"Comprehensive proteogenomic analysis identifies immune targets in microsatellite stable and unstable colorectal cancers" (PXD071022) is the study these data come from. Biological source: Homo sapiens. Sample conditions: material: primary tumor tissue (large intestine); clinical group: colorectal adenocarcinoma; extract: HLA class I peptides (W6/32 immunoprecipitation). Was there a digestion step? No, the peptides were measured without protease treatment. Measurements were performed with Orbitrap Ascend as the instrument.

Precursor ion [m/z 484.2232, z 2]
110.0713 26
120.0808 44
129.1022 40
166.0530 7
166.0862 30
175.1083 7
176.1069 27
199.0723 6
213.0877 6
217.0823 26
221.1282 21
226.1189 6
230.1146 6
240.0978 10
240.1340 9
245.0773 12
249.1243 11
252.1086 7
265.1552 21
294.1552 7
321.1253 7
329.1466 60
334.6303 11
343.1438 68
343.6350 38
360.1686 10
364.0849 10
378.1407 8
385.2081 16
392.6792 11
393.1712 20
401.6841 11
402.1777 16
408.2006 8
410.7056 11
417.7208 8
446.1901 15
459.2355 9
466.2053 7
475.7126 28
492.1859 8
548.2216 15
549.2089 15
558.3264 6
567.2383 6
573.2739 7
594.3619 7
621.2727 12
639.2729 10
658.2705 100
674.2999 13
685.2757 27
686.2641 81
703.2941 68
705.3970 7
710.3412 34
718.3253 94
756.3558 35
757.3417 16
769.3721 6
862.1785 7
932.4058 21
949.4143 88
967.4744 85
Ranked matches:
1. QEHNGHVF, probability 99%
Mods: none; Elemental formula: C42H58N14O13; Theoretical neutral mass: 966.4308 Da; Mass error: +1.1 ppm; Share of listed intensity explained: 42%; Bond coverage: 5 of 7; Organism: Homo sapiens; Observed mass: 966.432 Da
Fragment annotation:
686.2641	b6-NH3
703.2941	b6
343.1438	b6-H2O 2+
120.0808	immonium F
343.6350	b6-NH3 2+
710.3412	y6
166.0862	y1
475.7126	p-NH3 2+
685.2757	b6-H2O
110.0713	immonium H
265.1552	y2
393.1712	b7-NH3 2+
446.1901	int HNGH
548.2216	b5-H2O
549.2089	b5-NH3
392.6792	b7-H2O 2+
401.6841	b7 2+
240.0978	b2-H2O
459.2355	y4
408.2006	int NGHV
492.1859	b4-NH3
378.1407	b3-NH3
573.2739	y5
294.1552	int GHV
230.1146	a2